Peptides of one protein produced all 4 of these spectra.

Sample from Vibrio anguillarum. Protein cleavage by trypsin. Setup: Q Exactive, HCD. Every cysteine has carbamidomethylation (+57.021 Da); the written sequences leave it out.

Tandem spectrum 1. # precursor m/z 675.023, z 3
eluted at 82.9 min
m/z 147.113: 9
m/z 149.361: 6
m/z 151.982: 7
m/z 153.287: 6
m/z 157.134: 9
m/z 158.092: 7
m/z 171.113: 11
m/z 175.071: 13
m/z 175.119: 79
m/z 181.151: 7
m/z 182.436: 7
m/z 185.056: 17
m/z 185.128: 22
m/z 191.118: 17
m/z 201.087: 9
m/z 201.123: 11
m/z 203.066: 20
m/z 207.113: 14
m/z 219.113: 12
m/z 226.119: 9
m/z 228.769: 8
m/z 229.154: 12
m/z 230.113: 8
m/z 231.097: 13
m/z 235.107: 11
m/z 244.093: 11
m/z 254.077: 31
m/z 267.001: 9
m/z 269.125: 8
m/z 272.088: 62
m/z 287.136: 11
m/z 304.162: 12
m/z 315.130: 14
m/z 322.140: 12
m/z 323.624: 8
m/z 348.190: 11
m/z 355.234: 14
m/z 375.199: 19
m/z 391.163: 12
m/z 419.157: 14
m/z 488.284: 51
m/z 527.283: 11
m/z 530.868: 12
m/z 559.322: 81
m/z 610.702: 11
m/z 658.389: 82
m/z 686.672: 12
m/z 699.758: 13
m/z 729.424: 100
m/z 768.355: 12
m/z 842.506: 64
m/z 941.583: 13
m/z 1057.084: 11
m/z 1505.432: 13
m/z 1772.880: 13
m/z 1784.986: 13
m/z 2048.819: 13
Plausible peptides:
1) DSSFLAFANEVLAVALAER: very high, 99%
Explained peaks: 175.119 (y1) | 304.162 (y2) | 375.199 (y3) | 488.284 (y4) | 559.322 (y5) | 658.389 (y6) | 729.424 (y7) | 842.506 (y8) | 941.583 (y9) | 203.066 (b2) | 768.355 (b7) | 158.092 (y1-NH3) | 287.136 (y2-NH3) | 185.056 (b2-H2O) | 272.088 (b3-H2O) | 419.157 (b4-H2O) | 175.071 (a2) | 157.134 (LA-CO internal) | 171.113 (AV internal) | 185.128 (LA internal) | 191.118 (AF-CO internal) | 201.087 (AE internal) | 207.113 (SF-CO internal) | 219.113 (AF internal) | 235.107 (SF internal) | 244.093 (NE internal) | 315.130 (ANE internal) | 322.140 (SSF internal) | 348.190 (SFL internal) | 355.234 (LAVA internal)

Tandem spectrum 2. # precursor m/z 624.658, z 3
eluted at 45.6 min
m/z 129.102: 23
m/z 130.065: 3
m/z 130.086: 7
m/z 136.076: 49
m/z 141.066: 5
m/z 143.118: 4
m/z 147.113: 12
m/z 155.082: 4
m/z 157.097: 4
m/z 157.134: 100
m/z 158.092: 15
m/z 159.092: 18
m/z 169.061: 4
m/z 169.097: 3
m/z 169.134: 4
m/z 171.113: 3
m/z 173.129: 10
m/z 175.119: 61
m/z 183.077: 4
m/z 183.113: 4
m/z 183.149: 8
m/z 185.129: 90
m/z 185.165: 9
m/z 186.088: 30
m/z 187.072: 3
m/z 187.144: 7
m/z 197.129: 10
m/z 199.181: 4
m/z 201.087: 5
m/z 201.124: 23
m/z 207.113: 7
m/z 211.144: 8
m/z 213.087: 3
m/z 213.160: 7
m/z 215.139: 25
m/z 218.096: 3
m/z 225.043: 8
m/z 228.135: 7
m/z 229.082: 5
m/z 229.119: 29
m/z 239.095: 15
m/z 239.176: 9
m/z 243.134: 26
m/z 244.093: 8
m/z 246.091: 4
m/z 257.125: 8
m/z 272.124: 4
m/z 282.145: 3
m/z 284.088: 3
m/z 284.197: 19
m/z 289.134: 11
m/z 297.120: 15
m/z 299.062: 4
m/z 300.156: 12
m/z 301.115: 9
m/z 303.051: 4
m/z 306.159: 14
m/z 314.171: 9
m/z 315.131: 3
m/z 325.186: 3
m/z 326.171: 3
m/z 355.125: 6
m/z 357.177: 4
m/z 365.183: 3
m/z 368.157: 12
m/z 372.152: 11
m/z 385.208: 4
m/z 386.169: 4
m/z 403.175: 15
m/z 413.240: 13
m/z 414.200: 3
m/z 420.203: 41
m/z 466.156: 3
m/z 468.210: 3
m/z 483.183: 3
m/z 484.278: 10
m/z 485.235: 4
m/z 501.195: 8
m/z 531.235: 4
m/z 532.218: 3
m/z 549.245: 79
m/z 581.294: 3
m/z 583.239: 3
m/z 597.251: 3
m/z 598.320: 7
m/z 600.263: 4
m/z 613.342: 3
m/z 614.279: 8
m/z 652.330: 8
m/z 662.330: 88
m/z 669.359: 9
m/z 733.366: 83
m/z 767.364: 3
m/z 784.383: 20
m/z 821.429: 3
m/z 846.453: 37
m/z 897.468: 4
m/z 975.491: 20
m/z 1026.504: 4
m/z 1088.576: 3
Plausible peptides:
1) ALVEANADIELAIENMR: very high, 99%
Explained peaks: 175.119 (y1) | 306.159 (y2) | 420.203 (y3) | 549.245 (y4) | 662.330 (y5) | 733.366 (y6) | 846.453 (y7) | 975.491 (y8) | 1088.576 (y9) | 185.129 (b2) | 284.197 (b3) | 413.240 (b4) | 484.278 (b5) | 598.320 (b6) | 669.359 (b7) | 784.383 (b8) | 897.468 (b9) | 1026.504 (b10) | 158.092 (y1-NH3) | 289.134 (y2-NH3) | 403.175 (y3-NH3) | 531.235 (y4-H2O) | 532.218 (y4-NH3) | 581.294 (b6-NH3) | 652.330 (b7-NH3) | 767.364 (b8-NH3) | 157.134 (a2) | 183.077 (EA-H2O internal) | 185.165 (LV-CO internal) | 186.088 (AN internal) | 187.072 (AD internal) | 201.087 (EA internal) | 201.124 (VE-CO internal) | 213.160 (LV internal) | 215.139 (IE-CO internal) | 218.096 (NM-CO internal) | 229.119 (VE internal) | 243.134 (IE internal) | 244.093 (EN internal) | 246.091 (NM internal) | 257.125 (ANA internal) | 282.145 (VEA-H2O internal) | 297.120 (EAN-H2O internal) | 300.156 (VEA internal) | 301.115 (NAD internal) | 314.171 (ELA internal) | 315.131 (EAN internal) | 357.177 (IEN internal) | 372.152 (ANAD internal) | 386.169 (EANA internal) | 414.200 (VEAN internal)

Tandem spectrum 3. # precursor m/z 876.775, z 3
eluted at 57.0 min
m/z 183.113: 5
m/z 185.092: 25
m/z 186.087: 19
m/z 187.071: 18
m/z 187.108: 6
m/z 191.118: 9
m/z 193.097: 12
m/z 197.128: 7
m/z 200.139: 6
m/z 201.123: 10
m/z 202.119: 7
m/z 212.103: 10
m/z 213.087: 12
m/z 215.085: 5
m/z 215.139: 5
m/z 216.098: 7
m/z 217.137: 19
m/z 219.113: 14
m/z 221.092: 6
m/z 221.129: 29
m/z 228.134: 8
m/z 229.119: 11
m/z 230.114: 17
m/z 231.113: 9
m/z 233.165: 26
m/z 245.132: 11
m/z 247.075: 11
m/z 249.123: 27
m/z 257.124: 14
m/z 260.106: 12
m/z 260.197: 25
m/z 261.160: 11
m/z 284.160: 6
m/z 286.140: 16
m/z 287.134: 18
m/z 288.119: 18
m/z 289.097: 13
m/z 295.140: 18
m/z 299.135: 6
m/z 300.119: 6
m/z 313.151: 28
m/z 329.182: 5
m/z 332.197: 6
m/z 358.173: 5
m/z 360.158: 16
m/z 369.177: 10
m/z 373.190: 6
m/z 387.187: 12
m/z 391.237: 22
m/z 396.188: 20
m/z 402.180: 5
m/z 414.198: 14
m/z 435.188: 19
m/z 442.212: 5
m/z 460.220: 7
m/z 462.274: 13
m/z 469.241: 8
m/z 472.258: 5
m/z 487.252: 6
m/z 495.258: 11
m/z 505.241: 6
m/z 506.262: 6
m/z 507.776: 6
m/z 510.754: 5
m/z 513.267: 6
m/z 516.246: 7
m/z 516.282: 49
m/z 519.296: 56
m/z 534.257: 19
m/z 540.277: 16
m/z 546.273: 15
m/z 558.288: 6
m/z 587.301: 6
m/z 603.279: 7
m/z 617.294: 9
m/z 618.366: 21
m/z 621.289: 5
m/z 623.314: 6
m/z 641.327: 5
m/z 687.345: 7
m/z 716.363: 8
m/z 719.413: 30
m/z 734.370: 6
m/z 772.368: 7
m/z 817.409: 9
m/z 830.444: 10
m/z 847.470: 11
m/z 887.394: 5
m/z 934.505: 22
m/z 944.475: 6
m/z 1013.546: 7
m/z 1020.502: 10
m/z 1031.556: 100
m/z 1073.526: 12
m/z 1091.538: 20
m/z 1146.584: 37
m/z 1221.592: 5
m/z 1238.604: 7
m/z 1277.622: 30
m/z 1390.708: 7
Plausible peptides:
1) FTGEVSLTGQAFIMDPSQTVGAMLK: very high, 99%
Explained peaks: 260.197 (y2) | 391.237 (y3) | 462.274 (y4) | 519.296 (y5) | 618.366 (y6) | 719.413 (y7) | 847.470 (y8) | 934.505 (y9) | 1031.556 (y10) | 516.282 (y10++) | 1146.584 (y11) | 1277.622 (y12) | 1390.708 (y13) | 249.123 (b2) | 435.188 (b4) | 534.257 (b5) | 621.289 (b6) | 734.370 (b7) | 1020.502 (b10) | 1091.538 (b11) | 1238.604 (b12) | 830.444 (y8-NH3) | 1013.546 (y10-H2O) | 687.345 (y13-NH3++) | 231.113 (b2-H2O) | 516.246 (b5-H2O) | 603.279 (b6-H2O) | 716.363 (b7-H2O) | 817.409 (b8-H2O) | 1073.526 (b11-H2O) | 221.129 (a2) | 506.262 (a5) | 183.113 (SL-H2O internal) | 185.092 (PS internal) | 186.087 (GQ internal) | 187.071 (GE internal) | 187.108 (VS internal) | 191.118 (AF-CO internal) | 197.128 (LT-H2O internal) | 201.123 (SL internal) | 202.119 (QT-CO internal) | 212.103 (QT-H2O internal) | 213.087 (DP internal) | 215.139 (LT internal) | 216.098 (SQ internal) | 217.137 (IM-CO internal) | 219.113 (AF internal) | 228.134 (VGA internal) | 229.119 (EV internal) | 230.114 (QT internal) | 233.165 (FI-CO internal) | 245.132 (IM internal) | 247.075 (MD internal) | 257.124 (GQA internal) | 260.106 (GAM internal) | 261.160 (FI internal) | 286.140 (GEV internal) | 287.134 (TGQ internal) | 288.119 (TGE internal) | 295.140 (PSQ-H2O internal) | 300.119 (DPS internal) | 313.151 (PSQ internal) | 329.182 (QTV internal) | 332.197 (AFI internal) | 358.173 (TGQA internal) | 360.158 (IMD internal) | 373.190 (GAML internal) | 387.187 (TGEV internal) | 414.198 (PSQT internal) | 513.267 (PSQTV internal)

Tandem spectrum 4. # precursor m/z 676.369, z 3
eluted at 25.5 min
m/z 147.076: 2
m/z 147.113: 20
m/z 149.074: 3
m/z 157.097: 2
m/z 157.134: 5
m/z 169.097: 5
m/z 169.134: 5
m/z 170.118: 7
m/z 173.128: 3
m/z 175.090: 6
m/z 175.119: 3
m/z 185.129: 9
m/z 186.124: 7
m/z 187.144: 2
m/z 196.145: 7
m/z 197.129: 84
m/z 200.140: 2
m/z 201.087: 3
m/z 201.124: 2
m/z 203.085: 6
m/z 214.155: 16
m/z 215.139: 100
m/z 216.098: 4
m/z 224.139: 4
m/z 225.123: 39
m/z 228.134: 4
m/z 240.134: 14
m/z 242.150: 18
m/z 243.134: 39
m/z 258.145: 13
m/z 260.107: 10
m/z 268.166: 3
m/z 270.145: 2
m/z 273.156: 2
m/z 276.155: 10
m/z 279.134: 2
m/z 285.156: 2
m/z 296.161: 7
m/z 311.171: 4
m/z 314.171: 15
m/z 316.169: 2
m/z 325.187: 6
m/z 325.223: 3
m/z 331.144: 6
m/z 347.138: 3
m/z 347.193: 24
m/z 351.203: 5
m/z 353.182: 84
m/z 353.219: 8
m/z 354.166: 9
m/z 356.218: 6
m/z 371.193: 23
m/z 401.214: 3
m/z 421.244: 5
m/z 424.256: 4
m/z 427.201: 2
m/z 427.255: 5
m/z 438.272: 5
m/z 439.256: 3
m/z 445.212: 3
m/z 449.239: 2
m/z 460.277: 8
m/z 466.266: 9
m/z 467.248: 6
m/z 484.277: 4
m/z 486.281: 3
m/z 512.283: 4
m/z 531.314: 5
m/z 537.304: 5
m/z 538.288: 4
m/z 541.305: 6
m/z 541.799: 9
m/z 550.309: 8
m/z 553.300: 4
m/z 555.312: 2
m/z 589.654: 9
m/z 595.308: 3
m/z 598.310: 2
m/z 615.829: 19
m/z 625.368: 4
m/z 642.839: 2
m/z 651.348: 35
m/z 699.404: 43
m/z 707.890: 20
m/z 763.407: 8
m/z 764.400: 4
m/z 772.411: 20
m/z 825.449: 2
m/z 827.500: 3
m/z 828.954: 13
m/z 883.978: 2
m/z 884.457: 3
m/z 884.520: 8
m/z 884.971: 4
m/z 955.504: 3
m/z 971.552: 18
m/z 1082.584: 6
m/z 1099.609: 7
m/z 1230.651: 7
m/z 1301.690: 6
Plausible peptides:
1) EIQIEIAMQSGKPAAIAEK: very high, 99%
Explained peaks: 147.113 (y1) | 276.155 (y2) | 347.193 (y3) | 460.277 (y4) | 531.314 (y5) | 699.404 (y7) | 827.500 (y8) | 884.520 (y9) | 971.552 (y10) | 486.281 (y10++) | 1099.609 (y11) | 550.309 (y11++) | 1230.651 (y12) | 615.829 (y12++) | 1301.690 (y13) | 651.348 (y13++) | 707.890 (y14++) | 772.411 (y15++) | 828.954 (y16++) | 243.134 (b2) | 371.193 (b3) | 484.277 (b4) | 258.145 (y2-H2O) | 1082.584 (y11-NH3) | 541.305 (y11-H2O++) | 541.799 (y11-NH3++) | 642.839 (y13-NH3++) | 763.407 (y15-H2O++) | 883.978 (y17-H2O++) | 225.123 (b2-H2O) | 353.182 (b3-H2O) | 354.166 (b3-NH3) | 466.266 (b4-H2O) | 467.248 (b4-NH3) | 595.308 (b5-H2O) | 215.139 (a2) | 157.134 (IA-CO internal) | 169.097 (PA internal) | 175.090 (AM-CO internal) | 185.129 (IA internal) | 186.124 (GK internal) | 201.087 (AE internal) | 203.085 (AM internal) | 214.155 (IQ-CO internal) | 216.098 (QS internal) | 240.134 (PAA internal) | 242.150 (IQ internal) | 260.107 (MQ internal) | 273.156 (SGK internal) | 296.161 (EIA-H2O internal) | 314.171 (EIA internal) | 316.169 (IAM internal) | 331.144 (AMQ internal) | 347.138 (MQS internal) | 353.219 (PAAI internal) | 356.218 (IEI internal) | 401.214 (QSGK internal) | 424.256 (PAAIA internal) | 427.255 (IEIA internal) | 445.212 (EIAM internal) | 553.300 (PAAIAE internal)

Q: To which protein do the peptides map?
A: Elongation factor Ts (tsf, A0ABD4QSC8).

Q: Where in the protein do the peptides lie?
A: ALVEANADIELAIENMR (26-42), DSSFLAFANEVLAVALAER (86-104), EIQIEIAMQSGKPAAIAEK (194-212), FTGEVSLTGQAFIMDPSQTVGAMLK (221-245).

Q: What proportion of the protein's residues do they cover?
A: 28% of the sequence (80 out of 281 residues).